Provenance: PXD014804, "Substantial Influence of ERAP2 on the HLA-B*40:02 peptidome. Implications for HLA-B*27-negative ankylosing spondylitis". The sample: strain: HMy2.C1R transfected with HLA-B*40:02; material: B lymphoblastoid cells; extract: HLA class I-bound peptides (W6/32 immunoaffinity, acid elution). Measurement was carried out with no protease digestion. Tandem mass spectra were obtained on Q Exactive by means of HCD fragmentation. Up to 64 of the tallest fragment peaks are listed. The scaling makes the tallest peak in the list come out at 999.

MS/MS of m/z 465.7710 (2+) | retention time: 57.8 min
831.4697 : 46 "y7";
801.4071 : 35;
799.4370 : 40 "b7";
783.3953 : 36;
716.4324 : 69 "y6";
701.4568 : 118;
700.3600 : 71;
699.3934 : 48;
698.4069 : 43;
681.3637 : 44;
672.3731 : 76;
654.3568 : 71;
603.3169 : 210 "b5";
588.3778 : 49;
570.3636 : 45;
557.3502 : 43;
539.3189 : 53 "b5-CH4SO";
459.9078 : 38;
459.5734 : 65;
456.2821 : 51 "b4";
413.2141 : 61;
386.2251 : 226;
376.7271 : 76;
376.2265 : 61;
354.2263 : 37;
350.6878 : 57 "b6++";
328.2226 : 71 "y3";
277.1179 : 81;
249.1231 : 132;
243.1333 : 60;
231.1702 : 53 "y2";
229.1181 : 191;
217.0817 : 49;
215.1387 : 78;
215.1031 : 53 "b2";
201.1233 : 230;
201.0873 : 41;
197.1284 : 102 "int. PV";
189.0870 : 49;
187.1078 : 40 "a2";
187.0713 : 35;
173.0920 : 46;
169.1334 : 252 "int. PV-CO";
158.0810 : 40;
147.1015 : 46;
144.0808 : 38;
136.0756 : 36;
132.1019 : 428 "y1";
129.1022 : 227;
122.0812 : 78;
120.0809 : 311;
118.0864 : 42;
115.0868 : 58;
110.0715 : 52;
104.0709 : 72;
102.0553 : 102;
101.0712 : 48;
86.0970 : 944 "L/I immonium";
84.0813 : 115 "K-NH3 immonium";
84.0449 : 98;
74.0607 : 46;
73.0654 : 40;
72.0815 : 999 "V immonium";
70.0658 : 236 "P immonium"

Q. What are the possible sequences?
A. {"VDKLM(ox)PVI": 0.99}

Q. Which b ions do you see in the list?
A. b2, b4, b5, b6 and b7.